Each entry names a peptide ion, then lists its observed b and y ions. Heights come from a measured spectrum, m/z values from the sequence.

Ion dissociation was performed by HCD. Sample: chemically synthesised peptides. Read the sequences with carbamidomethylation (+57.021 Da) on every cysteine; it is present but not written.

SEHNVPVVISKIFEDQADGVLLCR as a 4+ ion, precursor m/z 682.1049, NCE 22
(175.119,8) = y1
(281.163,15) = y4++
(330.697,4) = y5++
(335.150,19) = y2
(359.207,5) = y6++
(416.721,7) = y7++
(431.725,8) = b8++
(448.234,53) = y3
(452.239,3) = y8++
(488.267,6) = b9++
(561.318,100) = y4
(565.630,5) = b15+++
(567.252,6) = b5
(595.830,4) = b11++
(631.995,10) = b17+++
(652.372,16) = b12++
(660.386,16) = y5
(670.337,14) = b18+++
(689.344,21) = b19+++
(717.408,26) = y6
(722.367,18) = b20+++
(725.906,17) = b13++
(760.062,6) = b21+++
(763.373,9) = b7
(790.428,26) = b14++
(791.426,5) = y21+++
(832.427,36) = y14++
(832.435,36) = y7
(847.941,18) = b15++
(862.442,14) = b8
(903.472,12) = y8
(911.970,32) = b16++
(947.489,12) = b17++
(1005.002,10) = b18++
(1033.513,45) = b19++
(1083.047,15) = b20++

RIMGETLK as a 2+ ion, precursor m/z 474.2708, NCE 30
(147.113,89) = y1
(260.197,21) = y2
(270.192,2) = b2
(294.152,1) = b5++
(344.676,5) = b6++
(361.245,15) = y3
(401.233,8) = b3
(458.254,6) = b4
(547.309,3) = y5
(587.297,59) = b5
(678.349,6) = y6
(688.345,100) = b6
(791.433,6) = y7
(801.429,68) = b7

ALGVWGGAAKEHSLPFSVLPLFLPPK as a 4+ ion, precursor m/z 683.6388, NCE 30
(147.113,3) = y1
(185.128,9) = b2
(242.150,13) = b3
(244.166,9) = y2
(341.218,92) = y3
(406.257,62) = y7++
(454.302,9) = y4
(462.799,7) = y8++
(527.298,9) = b5
(584.319,3) = b6
(589.309,2) = b12++
(601.371,13) = y5
(632.825,3) = b13++
(641.341,3) = b7
(677.910,1) = y12++
(689.367,14) = b14++
(712.378,3) = b8
(714.455,10) = y6
(737.894,2) = b15++
(783.415,2) = b9
(811.508,100) = y7
(854.944,28) = b17++
(904.478,22) = b18++
(911.510,1) = b10
(924.592,6) = y8
(961.020,9) = b19++
(1066.089,1) = b21++
(1264.643,1) = b13
(1354.813,1) = y12
(1377.727,7) = b14

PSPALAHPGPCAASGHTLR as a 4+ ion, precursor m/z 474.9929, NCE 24
(175.119,1) = y1
(185.092,22) = b2
(263.658,1) = y4++
(288.203,1) = y2
(292.169,1) = y5++
(335.685,2) = y6++
(337.685,6) = b7++
(353.182,1) = b4
(357.178,1) = y10+++
(371.204,1) = y7++
(389.251,2) = y3
(406.722,1) = y8++
(408.536,22) = y12+++
(414.722,1) = b9++
(454.223,2) = y13+++
(477.902,1) = y14+++
(486.738,2) = y9++
(503.574,1) = b16+++
(515.597,3) = y15+++
(526.310,1) = y4
(535.264,4) = y10++
(537.303,3) = b6
(539.276,5) = y16+++
(543.263,1) = b11++
(563.775,2) = y11++
(571.627,100) = y17+++
(578.782,2) = b12++
(583.331,3) = y5
(600.637,23) = y18+++
(612.301,22) = y12++
(614.301,1) = b13++
(670.363,4) = y6
(674.362,3) = b7
(680.831,2) = y13++
(716.349,2) = y14++
(741.400,1) = y7
(772.891,3) = y15++
(808.410,3) = y16++
(812.437,1) = y8

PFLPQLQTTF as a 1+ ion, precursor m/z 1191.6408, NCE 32
(166.086,4) = y1
(245.128,100) = b2
(267.134,7) = y2
(358.213,83) = b3
(368.182,10) = y3
(455.265,20) = b4
(496.240,12) = y4
(583.324,60) = b5
(609.324,10) = y5
(696.408,39) = b6
(737.383,3) = y6
(824.466,15) = b7
(834.436,69) = y7
(925.514,3) = b8
(947.520,10) = y8
(1026.562,2) = b9

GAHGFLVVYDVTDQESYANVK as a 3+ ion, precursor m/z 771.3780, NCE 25
(147.113,28) = y1
(246.181,14) = y2
(360.224,20) = y3
(391.221,14) = b8++
(431.261,25) = y4
(469.733,5) = y8++
(470.215,5) = b5
(472.753,8) = b9++
(527.246,5) = y9++
(530.267,61) = b10++
(577.770,23) = y10++
(579.801,7) = b11++
(583.299,18) = b6
(594.325,22) = y5
(630.325,26) = b12++
(681.357,69) = y6
(682.367,88) = b7
(687.838,4) = b13++
(781.436,82) = b8
(810.399,50) = y7
(938.458,32) = y8
(944.499,28) = b9
(1053.485,67) = y9
(1059.526,97) = b10
(1083.510,8) = b20++
(1154.532,100) = y10
(1158.594,40) = b11
(1253.601,8) = y11
(1368.628,35) = y12

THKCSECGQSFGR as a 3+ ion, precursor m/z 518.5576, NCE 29
(175.119,3) = y1
(232.140,12) = y2
(233.624,4) = y4++
(239.114,46) = b2
(297.653,5) = y5++
(367.209,3) = b3
(372.161,16) = b6++
(379.209,30) = y3
(406.179,22) = y7++
(452.176,30) = b7++
(466.241,100) = y4
(480.687,12) = b8++
(527.240,3) = b4
(544.716,27) = b9++
(588.232,7) = b10++
(594.299,19) = y5
(651.321,67) = y6
(658.280,76) = y11++
(726.809,9) = y12++
(743.314,12) = b6
(811.352,30) = y7
(940.394,4) = y8
(960.366,5) = b8
(1027.426,3) = y9
(1187.457,3) = y10

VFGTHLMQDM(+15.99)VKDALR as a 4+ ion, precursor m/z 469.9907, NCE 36
(175.119,64) = y1
(247.144,15) = b2
(288.203,6) = y2
(301.685,17) = y5++
(351.219,6) = y6++
(359.240,66) = y3
(424.737,14) = y7++
(474.267,100) = y4
(482.250,4) = y8++
(491.583,24) = y12+++
(544.273,5) = y14+++
(546.279,6) = y9++
(593.296,9) = y15+++
(602.362,99) = y5
(611.800,27) = y10++
(668.342,23) = y11++
(701.430,36) = y6
(963.493,7) = y8

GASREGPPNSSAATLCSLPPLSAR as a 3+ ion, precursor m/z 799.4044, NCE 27
(175.119,2) = y1
(246.156,2) = y2
(272.166,1) = y5++
(320.692,20) = y6++
(333.188,3) = y3
(433.709,1) = b9++
(477.225,3) = b10++
(500.766,4) = y9++
(520.741,4) = b11++
(543.325,7) = y5
(556.260,8) = b12++
(591.779,16) = b13++
(640.378,100) = y6
(642.302,18) = b14++
(655.316,2) = b7
(698.844,8) = b15++
(753.462,10) = y7
(778.860,7) = b16++
(822.376,6) = b17++
(840.494,23) = y8
(866.411,2) = b9
(878.918,5) = b18++
(953.444,3) = b10
(1000.524,34) = y9
(1040.476,3) = b11
(1111.513,5) = b12
(1113.609,10) = y10
(1182.550,7) = b13
(1214.656,6) = y11
(1283.597,3) = b14
(1285.693,3) = y12
(1396.682,3) = b15
(1756.828,2) = b18

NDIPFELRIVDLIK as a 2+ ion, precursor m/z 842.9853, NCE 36
(147.113,28) = y1
(230.077,100) = b2
(260.197,13) = y2
(343.161,29) = b3
(373.281,8) = y3
(440.214,1) = b4
(488.308,4) = y4
(587.376,2) = y5
(656.848,1) = b11++
(671.908,21) = y11++
(700.460,1) = y6
(728.450,8) = y12++
(856.561,3) = y7
(969.646,11) = y8
(985.510,2) = b8
(1098.688,4) = y9
(1245.757,7) = y10
(1312.690,31) = b11
(1342.809,68) = y11
(1425.774,9) = b12
(1455.893,1) = y12
(1538.858,2) = b13

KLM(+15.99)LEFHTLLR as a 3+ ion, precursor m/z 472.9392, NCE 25
(175.119,11) = y1
(242.186,6) = b2
(251.671,2) = y4++
(288.203,7) = y2
(316.178,1) = b5++
(320.200,34) = y5++
(389.222,3) = b3
(393.735,85) = y6++
(401.287,26) = y3
(458.241,63) = b7++
(502.335,100) = y4
(508.765,22) = b8++
(514.798,12) = y8++
(565.307,4) = b9++
(588.316,37) = y9++
(621.849,2) = b10++
(631.348,26) = b5
(639.394,10) = y5
(644.858,52) = y10++
(778.417,18) = b6
(786.462,4) = y6
(915.505,2) = y7
(1028.589,2) = y8

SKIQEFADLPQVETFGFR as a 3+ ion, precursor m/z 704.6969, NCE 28
(175.119,3) = y1
(216.134,4) = b2
(263.642,1) = y4++
(314.166,1) = y5++
(322.187,2) = y2
(329.218,2) = b3
(367.198,1) = b6++
(378.687,1) = y6++
(379.209,11) = y3
(402.716,1) = b7++
(428.222,2) = y7++
(457.277,4) = b4
(460.230,4) = b8++
(492.251,1) = y8++
(516.772,3) = b9++
(526.277,12) = y4
(540.777,100) = y9++
(565.298,3) = b10++
(586.320,6) = b5
(597.319,4) = y10++
(627.325,26) = y5
(629.327,5) = b11++
(678.862,4) = b12++
(733.388,4) = b6
(743.383,1) = b13++
(756.367,44) = y6
(793.907,1) = b14++
(804.425,5) = b7
(855.436,36) = y7
(919.452,28) = b8
(983.495,13) = y8
(1032.536,39) = b9
(1080.547,22) = y9
(1193.631,1) = y10
(1257.647,5) = b11
(1308.658,1) = y11
(1356.716,1) = b12

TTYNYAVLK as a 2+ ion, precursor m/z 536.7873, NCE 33
(147.113,30) = y1
(203.103,46) = b2
(260.197,33) = y2
(359.265,24) = y3
(430.302,27) = y4
(435.740,3) = y7++
(480.209,1) = b4
(486.263,1) = y8++
(593.366,36) = y5
(643.272,1) = b5
(707.409,67) = y6
(870.472,100) = y7
(971.520,13) = y8